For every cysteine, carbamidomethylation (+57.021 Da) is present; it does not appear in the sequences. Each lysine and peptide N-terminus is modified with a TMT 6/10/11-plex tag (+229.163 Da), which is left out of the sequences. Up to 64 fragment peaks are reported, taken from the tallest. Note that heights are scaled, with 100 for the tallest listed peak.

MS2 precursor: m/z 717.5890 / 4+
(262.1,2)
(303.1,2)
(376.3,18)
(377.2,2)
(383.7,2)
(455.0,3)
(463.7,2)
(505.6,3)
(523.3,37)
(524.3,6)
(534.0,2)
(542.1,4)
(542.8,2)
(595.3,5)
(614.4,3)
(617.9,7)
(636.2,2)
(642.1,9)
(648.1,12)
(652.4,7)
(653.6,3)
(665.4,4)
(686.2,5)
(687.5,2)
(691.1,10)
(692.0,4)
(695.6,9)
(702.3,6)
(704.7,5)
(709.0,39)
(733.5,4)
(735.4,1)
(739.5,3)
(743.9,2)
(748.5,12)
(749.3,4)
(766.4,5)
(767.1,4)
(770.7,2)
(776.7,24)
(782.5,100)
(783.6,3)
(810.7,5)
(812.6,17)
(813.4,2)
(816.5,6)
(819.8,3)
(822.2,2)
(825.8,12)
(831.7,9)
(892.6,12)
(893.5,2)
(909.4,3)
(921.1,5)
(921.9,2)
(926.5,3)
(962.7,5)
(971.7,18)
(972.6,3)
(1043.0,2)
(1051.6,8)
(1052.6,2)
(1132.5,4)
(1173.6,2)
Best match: DQECDKFNQCGTCNEFK, probability 99%
PTMs: only the fixed ones; Formula: C111[13C]12H190N29[15N]3O40S3; Precursor mass error: -0.8 ppm; Bond coverage: 10 of 16; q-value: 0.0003; Residues whose order the peaks leave open: D1-K6, N8-Q9
Assigned peaks: y1 at 376.3 | y2 at 523.3 | y3 at 652.4 | y4 at 766.4 | y5 at 926.5 | b6²⁺ at 617.9 | b7²⁺ at 691.1 | b9²⁺ at 812.6 | b10²⁺ at 892.6 | b11²⁺ at 921.1 | b12²⁺ at 971.7 | b13²⁺ at 1051.6 | y5-NH3 at 909.4 | b8²⁺ or y4-H2O at 748.5 | y1 isotope at 377.2 | y2 isotope at 524.3 | y3 isotope at 653.6

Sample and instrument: Species sampled: Homo sapiens. Sample conditions: fraction: 18. The peptides result from digestion with trypsin. Acquired on Orbitrap Fusion Lumos with CID. Expect fragment mass errors of up to 0.5 m/z.